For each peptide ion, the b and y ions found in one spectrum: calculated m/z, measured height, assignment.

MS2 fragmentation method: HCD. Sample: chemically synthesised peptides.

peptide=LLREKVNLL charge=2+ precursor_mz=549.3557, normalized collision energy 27
132.102 -- 3 [y1]
227.175 -- 4 [b2]
245.186 -- 14 [y2]
359.229 -- 5 [y3]
383.277 -- 5 [b3]
427.266 -- 16 [b7^2+]
436.272 -- 2 [y7^2+]
483.808 -- 100 [b8^2+]
492.814 -- 28 [y8^2+]
512.319 -- 4 [b4]
640.414 -- 14 [b5]
739.482 -- 27 [b6]
853.525 -- 22 [b7]
871.536 -- 4 [y7]
966.609 -- 3 [b8]
984.620 -- 2 [y8]

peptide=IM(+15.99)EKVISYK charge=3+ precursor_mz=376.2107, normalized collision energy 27
147.113 -- 36 [y1]
255.650 -- 4 [y4^2+]
261.127 -- 10 [b2]
305.184 -- 2 [y5^2+]
309.170 -- 3 [b5^2+]
310.176 -- 24 [y2]
369.231 -- 5 [y6^2+]
390.169 -- 9 [b3]
397.208 -- 72 [y3]
433.753 -- 6 [y7^2+]
507.270 -- 100 [y8^2+]
510.292 -- 47 [y4]
518.264 -- 9 [b4]
609.361 -- 29 [y5]
617.333 -- 21 [b5]
737.456 -- 12 [y6]
817.449 -- 1 [b7]
866.498 -- 3 [y7]

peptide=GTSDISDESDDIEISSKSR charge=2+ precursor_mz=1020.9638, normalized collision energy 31
159.076 -- 19 [b2]
175.119 -- 15 [y1]
262.151 -- 28 [y2]
361.135 -- 91 [b4]
390.246 -- 6 [y3]
474.219 -- 37 [b5]
477.278 -- 28 [y4]
561.251 -- 8 [b6]
564.310 -- 100 [y5]
676.278 -- 7 [b7]
677.394 -- 42 [y6]
683.328 -- 5 [y12^2+]
740.842 -- 6 [y13^2+]
784.358 -- 23 [y14^2+]
805.321 -- 13 [b8]
806.437 -- 66 [y7]
840.900 -- 23 [y15^2+]
898.413 -- 6 [y16^2+]
919.521 -- 36 [y8]
941.929 -- 21 [y17^2+]
1034.548 -- 32 [y9]
1122.407 -- 6 [b11]
1149.575 -- 21 [y10]
1236.607 -- 60 [y11]
1365.649 -- 36 [y12]
1480.676 -- 23 [y13]
1567.708 -- 47 [y14]

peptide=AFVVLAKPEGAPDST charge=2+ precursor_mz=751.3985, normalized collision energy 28
120.066 -- 5 [y1]
207.098 -- 12 [y2]
219.113 -- 83 [b2]
318.181 -- 95 [b3]
322.124 -- 3 [y3]
417.250 -- 42 [b4]
419.177 -- 100 [y4]
490.214 -- 5 [y5]
530.334 -- 30 [b5]
547.236 -- 2 [y6]
601.371 -- 23 [b6]
691.869 -- 3 [b14^2+]
773.331 -- 50 [y8]
901.426 -- 36 [y9]
955.561 -- 4 [b9]
972.463 -- 57 [y10]
1012.583 -- 4 [b10]
1083.620 -- 42 [b11]
1085.547 -- 56 [y11]
1184.616 -- 37 [y12]
1283.684 -- 10 [y13]
1295.699 -- 12 [b13]

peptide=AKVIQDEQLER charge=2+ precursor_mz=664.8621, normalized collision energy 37
175.119 -- 32 [y1]
200.139 -- 72 [b2]
299.208 -- 44 [b3]
304.162 -- 6 [y2]
412.292 -- 6 [b4]
417.246 -- 7 [y3]
545.304 -- 15 [y4]
629.344 -- 6 [y10^2+]
674.347 -- 46 [y5]
789.374 -- 40 [y6]
917.432 -- 67 [y7]
1030.516 -- 100 [y8]
1129.585 -- 74 [y9]
1257.680 -- 1 [y10]

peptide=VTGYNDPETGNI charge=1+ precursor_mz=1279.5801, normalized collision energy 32
201.123 -- 5 [b2]
246.145 -- 4 [y2]
258.145 -- 2 [b3]
303.166 -- 1 [y3]
404.214 -- 16 [y4]
421.208 -- 4 [b4]
535.251 -- 7 [b5]
630.309 -- 100 [y6]
650.278 -- 21 [b6]
745.336 -- 7 [y7]
747.331 -- 2 [b7]
876.373 -- 9 [b8]
977.421 -- 5 [b9]
1034.443 -- 3 [b10]
1079.464 -- 1 [y10]
1148.485 -- 2 [b11]

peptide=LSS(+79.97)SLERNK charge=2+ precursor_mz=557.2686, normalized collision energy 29
147.113 -- 12 [y1]
201.123 -- 32 [b2]
261.156 -- 10 [y2]
330.195 -- 3 [y5^2+]
368.122 -- 11 [b3]
373.711 -- 19 [y6^2+]
417.257 -- 29 [y3]
457.211 -- 27 [y7^2+]
500.727 -- 24 [y8^2+]
546.299 -- 42 [y4]
659.383 -- 25 [y5]
746.416 -- 100 [y6]
853.382 -- 5 [b7]
913.414 -- 15 [y7]
967.424 -- 6 [b8]
1000.446 -- 6 [y8]

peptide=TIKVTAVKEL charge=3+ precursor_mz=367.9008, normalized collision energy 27
132.102 -- 18 [y1]
215.139 -- 23 [b2]
221.655 -- 3 [b4^2+]
244.658 -- 10 [y4^2+]
261.145 -- 9 [y2]
272.179 -- 5 [b5^2+]
280.176 -- 4 [y5^2+]
307.697 -- 2 [b6^2+]
330.700 -- 4 [y6^2+]
343.234 -- 17 [b3]
389.239 -- 100 [y3]
421.279 -- 6 [b8^2+]
442.302 -- 32 [b4]
444.282 -- 83 [y8^2+]
485.800 -- 6 [b9^2+]
488.308 -- 70 [y4]
500.824 -- 30 [y9^2+]
543.350 -- 16 [b5]
559.345 -- 43 [y5]
614.387 -- 17 [b6]
660.393 -- 36 [y6]
713.456 -- 7 [b7]
759.461 -- 33 [y7]
887.556 -- 4 [y8]

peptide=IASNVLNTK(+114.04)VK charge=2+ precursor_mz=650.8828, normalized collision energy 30
147.113 -- 11 [y1]
185.128 -- 31 [b2]
246.181 -- 6 [y2]
272.160 -- 7 [b3]
386.203 -- 8 [b4]
458.285 -- 2 [y7^2+]
485.272 -- 15 [b5]
488.319 -- 8 [y3]
515.306 -- 3 [y8^2+]
528.296 -- 1 [b9^2+]
558.822 -- 8 [y9^2+]
589.367 -- 16 [y4]
594.341 -- 7 [y10^2+]
598.356 -- 2 [b6]
703.410 -- 48 [y5]
816.494 -- 100 [y6]
915.562 -- 24 [y7]
1029.605 -- 15 [y8]
1055.584 -- 1 [b9]
1116.637 -- 37 [y9]
1187.674 -- 13 [y10]

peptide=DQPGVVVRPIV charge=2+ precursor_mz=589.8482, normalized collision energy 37
118.086 -- 2 [y1]
244.093 -- 30 [b2]
328.223 -- 8 [y3]
398.167 -- 2 [b4]
468.305 -- 22 [y9^2+]
484.324 -- 14 [y4]
497.235 -- 2 [b5]
583.393 -- 37 [y5]
682.461 -- 68 [y6]
781.529 -- 23 [y7]
838.551 -- 64 [y8]
851.473 -- 1 [b8]
935.604 -- 100 [y9]